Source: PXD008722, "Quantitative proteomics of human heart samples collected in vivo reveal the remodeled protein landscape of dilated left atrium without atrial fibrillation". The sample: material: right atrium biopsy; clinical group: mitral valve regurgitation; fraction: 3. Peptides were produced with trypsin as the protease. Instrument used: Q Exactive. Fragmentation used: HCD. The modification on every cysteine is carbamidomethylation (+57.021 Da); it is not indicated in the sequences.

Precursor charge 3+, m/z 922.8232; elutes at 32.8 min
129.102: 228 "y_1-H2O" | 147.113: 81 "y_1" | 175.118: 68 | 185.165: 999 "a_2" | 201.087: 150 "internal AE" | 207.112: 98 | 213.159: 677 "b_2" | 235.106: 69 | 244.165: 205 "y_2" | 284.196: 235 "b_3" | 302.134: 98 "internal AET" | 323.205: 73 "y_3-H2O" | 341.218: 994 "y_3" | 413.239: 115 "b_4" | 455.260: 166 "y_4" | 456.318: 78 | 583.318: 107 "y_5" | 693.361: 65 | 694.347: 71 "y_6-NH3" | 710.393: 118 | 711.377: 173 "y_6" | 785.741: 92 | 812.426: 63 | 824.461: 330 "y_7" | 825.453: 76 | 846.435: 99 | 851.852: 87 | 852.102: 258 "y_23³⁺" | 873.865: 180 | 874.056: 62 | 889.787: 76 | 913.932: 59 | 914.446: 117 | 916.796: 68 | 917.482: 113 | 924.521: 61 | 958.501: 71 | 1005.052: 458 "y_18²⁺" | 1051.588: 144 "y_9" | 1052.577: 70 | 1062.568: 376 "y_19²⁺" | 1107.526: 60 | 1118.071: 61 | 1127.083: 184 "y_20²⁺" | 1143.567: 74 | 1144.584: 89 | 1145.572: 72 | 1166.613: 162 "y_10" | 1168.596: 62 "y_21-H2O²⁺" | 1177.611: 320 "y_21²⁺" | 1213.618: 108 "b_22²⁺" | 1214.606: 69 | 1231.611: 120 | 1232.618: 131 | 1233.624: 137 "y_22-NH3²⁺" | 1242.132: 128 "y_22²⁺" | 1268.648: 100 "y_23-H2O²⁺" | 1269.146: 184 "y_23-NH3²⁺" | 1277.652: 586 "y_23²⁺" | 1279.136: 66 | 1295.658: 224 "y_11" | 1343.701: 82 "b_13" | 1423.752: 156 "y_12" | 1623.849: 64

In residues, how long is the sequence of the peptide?
25 amino acid residues.

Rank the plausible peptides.
VIAETEN(deam)GKTVTVKEDQVLQQNPPK, high, 99%